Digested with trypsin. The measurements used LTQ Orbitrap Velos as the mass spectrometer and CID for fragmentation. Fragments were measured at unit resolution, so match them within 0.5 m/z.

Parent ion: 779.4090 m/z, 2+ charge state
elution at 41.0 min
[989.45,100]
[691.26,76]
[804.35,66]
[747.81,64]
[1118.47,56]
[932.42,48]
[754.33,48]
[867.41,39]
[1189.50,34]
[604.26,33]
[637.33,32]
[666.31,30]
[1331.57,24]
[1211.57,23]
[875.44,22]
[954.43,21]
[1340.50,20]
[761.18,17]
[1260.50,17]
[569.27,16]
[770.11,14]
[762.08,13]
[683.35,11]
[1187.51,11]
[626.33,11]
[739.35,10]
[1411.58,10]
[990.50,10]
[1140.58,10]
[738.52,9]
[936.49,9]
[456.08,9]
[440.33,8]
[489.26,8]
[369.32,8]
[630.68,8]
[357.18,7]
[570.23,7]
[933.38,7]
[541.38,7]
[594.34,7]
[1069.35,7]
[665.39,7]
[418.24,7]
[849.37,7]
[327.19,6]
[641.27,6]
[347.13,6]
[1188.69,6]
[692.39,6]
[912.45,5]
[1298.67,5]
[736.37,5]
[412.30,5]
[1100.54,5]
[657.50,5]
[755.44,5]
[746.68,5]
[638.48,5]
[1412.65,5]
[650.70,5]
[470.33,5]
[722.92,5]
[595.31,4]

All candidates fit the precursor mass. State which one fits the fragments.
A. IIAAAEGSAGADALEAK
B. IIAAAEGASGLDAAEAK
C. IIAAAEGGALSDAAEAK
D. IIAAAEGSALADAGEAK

C

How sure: 99%
Assignments: y3 (347.13) | b4 (369.32) | a5 (412.30) | y4 (418.24) | b5 (440.33) | y5 (489.26) | a6 (541.38) | b6 (569.27) | b6 iso1 (570.23) | y6 (604.26) | b7 (626.33) | y14++ (630.68) | b8-H2O (665.39) | y15++ or b8-NH3 (666.31) | b8 (683.35) | y7 (691.26) | y7 iso1 (692.39) | y16++ (722.92) | b9-H2O (736.37) | b9 (754.33) | b9 iso1 (755.44) | prec-H2O++ (770.11) | y8 (804.35) | b10-H2O (849.37) | b10 (867.41) | y9 (875.44) | y10 (932.42) | y10 iso1 (933.38) | b11-H2O (936.49) | b11 (954.43) | y11 (989.45) | y11 iso1 (990.50) | b12 (1069.35) | y12-H2O (1100.54) | y12 (1118.47) | b13 (1140.58) | y13 (1189.50) | b14 (1211.57) | y14 (1260.50) | y15 (1331.57) | b15 (1340.50) | b16 (1411.58) | b16 iso1 (1412.65)